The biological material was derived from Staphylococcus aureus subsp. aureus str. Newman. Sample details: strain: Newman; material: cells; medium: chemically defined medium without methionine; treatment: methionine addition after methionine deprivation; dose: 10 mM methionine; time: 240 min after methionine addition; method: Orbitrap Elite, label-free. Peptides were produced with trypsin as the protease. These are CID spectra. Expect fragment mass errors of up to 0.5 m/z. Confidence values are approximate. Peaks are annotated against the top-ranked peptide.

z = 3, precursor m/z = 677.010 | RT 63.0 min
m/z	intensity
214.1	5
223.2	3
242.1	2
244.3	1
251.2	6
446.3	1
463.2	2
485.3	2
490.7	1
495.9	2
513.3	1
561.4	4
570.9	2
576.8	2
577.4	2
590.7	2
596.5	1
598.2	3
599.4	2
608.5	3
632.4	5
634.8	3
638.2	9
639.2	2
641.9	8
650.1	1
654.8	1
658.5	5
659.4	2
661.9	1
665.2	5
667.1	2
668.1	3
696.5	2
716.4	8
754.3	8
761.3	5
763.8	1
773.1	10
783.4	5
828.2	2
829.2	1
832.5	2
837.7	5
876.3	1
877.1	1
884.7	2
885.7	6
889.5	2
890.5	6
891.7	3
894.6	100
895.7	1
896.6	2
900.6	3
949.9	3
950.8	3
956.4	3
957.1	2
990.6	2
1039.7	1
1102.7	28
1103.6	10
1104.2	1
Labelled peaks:
b2+: 242.1
b4+: 485.3
b10++: 570.9
b5+: 598.2
y6+: 632.4
y13++: 638.2
y14++: 716.4
b6+: 754.3
y7+: 761.3
y15++: 773.1
y16++: 837.7
y9+: 889.5
b8-H2O+: 890.5
b8-H2O+ iso1: 891.7
y17++: 894.6
Candidate sequences: {"[Carbamidomethyl]-AINEIRPGMTGAEADAISR": "85%"}
Bonds covered: 8 of 18 | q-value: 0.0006 | From protein: Proline dipeptidase (NWMN_1434, A0A0H3KCW8) | Position in protein: 250-268 | Precursor neutral mass: 2028.008 Da | Residues the ladder does not order: A1-I2, P7-T10, G11-A12, A14-R19